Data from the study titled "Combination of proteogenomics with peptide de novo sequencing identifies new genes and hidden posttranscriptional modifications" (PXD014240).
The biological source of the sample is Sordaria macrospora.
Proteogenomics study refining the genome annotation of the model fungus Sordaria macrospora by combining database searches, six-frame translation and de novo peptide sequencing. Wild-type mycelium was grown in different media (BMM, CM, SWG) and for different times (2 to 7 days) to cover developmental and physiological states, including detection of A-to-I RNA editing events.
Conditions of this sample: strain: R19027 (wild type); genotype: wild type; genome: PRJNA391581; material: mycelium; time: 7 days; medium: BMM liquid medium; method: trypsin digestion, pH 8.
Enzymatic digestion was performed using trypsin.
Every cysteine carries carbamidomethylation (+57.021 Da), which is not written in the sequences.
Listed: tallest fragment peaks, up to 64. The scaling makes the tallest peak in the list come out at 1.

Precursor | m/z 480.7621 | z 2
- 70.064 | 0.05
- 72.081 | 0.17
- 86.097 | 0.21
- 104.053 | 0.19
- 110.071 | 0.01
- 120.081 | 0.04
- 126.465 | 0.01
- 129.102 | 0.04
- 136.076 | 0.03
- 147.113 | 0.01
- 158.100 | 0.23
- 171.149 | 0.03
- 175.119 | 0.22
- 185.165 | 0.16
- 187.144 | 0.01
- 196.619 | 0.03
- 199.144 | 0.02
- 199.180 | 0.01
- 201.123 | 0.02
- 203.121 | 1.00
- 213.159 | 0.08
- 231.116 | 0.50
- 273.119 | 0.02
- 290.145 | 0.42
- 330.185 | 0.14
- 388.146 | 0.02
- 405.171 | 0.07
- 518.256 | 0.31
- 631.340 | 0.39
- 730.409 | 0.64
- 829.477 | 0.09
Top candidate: MVVIIDDR - secure, 99%
Modified residues: none; Formula: C41H73N11O13S; Calculated monoisotopic mass: 959.5110 Da; Mass error: -1.4 ppm; Intensity explained: 90%; Bonds covered: 7 of 7; Source protein: RNA polymerase II subunit A C-terminal domain phosphatase (SMACR_08633, A0A8S8ZGJ3); Protein's organism: Sordaria macrospora; Observed mass: 959.510 Da; Order not shown by the fragments: none
Peak annotations:
  72.081 imm(V)
  86.097 imm(L/I)
  104.053 imm(M)
  171.149 int(VV-CO)
  175.119 y1+
  185.165 int(VI-CO)
  199.144 int(VV)
  203.121 a2+
  213.159 int(VI)
  231.116 b2+
  273.119 y2-NH3+
  290.145 y2+
  330.185 b3+
  388.146 y3-NH3+
  405.171 y3+
  518.256 y4+
  631.340 y5+
  730.409 y6+
  829.477 y7+